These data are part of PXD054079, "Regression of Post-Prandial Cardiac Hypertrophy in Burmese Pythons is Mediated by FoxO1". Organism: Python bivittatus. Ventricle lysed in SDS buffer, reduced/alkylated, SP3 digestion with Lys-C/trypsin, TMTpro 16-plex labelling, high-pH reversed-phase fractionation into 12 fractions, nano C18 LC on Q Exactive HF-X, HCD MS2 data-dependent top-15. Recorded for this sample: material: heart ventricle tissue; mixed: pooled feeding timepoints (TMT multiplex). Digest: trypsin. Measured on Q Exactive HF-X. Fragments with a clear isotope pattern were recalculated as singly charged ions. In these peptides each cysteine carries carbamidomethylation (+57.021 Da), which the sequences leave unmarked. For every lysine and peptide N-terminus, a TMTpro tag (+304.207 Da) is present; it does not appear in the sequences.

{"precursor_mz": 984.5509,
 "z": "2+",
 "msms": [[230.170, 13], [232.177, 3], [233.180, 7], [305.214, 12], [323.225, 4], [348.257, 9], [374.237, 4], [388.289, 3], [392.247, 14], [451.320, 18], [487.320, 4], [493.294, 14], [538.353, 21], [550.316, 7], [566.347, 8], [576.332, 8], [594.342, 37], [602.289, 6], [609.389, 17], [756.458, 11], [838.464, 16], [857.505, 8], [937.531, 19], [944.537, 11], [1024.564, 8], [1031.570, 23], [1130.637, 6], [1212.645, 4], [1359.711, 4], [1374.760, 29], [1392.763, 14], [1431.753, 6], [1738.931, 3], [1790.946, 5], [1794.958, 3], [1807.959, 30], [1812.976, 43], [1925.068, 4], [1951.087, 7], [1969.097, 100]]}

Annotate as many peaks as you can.
ion	m/z
y(1) +K	451.320
y(2) +S	538.353
y(3) +A	609.389
y(4) +F	756.458
y(5) +T	857.505
y(6) +S	944.537
y(7) +S	1031.570
y(8) +V	1130.637
y(10) +PF	1374.760
b(1) +S	392.247
b(2) +T	493.294
b(3) +T	594.342
b(5) +PF	838.464
b(6) +V	937.531
b(7) +S	1024.564
b(9) +ST	1212.645
b(10) +F	1359.711
b(3)-H2O	576.332
a(3)	566.347
cleaved tag	305.214

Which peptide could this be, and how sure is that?
STTPFVSSTFASK [0.99]